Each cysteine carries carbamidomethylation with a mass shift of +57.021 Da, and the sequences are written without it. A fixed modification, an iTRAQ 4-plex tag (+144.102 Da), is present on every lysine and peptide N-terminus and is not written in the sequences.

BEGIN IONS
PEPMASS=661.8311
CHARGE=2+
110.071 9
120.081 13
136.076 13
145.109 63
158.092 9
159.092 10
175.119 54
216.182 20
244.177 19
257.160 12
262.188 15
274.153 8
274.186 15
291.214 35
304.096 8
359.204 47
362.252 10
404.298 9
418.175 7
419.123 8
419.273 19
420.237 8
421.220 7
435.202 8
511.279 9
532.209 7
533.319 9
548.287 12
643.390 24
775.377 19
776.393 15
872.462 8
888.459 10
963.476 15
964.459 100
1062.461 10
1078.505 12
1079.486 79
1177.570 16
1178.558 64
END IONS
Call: unassigned

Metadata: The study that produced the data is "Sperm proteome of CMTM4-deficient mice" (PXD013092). The sample comes from Mus musculus. The sample: material: sperm; itraq mix: Cmtm4 knockout and wild type. Digestion of the proteins employed trypsin. Instrument | Q Exactive.